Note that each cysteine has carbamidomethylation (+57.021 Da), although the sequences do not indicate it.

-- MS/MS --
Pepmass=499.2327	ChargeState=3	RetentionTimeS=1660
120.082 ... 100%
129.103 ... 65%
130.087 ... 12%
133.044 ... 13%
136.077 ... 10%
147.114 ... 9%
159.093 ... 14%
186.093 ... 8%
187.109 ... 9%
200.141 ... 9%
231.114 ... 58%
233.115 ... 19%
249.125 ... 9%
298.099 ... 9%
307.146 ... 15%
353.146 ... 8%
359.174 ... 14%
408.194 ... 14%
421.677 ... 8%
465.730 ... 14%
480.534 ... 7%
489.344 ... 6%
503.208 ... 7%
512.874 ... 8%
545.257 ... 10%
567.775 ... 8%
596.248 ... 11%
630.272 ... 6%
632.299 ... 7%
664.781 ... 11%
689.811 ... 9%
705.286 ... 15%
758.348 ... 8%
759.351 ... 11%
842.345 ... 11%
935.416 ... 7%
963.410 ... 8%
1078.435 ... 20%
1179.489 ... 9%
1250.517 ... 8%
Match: KATPTRCDFGEDV (prob. 90%)
PTMs: only the fixed ones
Molecular formula: C62H98N18O23S
Share of listed intensity explained: 31%
Backbone bonds with an ion: 5 of 12
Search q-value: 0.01
Ion assignments:
- 120.082: imm. F
- 133.044: imm. C(cam)
- 200.141: b2
- 233.115: y2
- 465.730: b8++
- 567.775: b10++
- 630.272: internal PTRCD
- 632.299: b11++
- 689.811: b12++

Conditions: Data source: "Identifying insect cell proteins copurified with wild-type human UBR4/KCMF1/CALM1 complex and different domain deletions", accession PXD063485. Source organism: Trichoplusia ni. The sample: strain: High Five cells; material: purified recombinant human UBR4/KCMF1/CALM1 complex with copurified insect proteins; extract: HisTrap affinity and size-exclusion purification. Cleavage enzyme: trypsin. The fragmentation method was HCD, and the measurements were made on Orbitrap Exploris 480.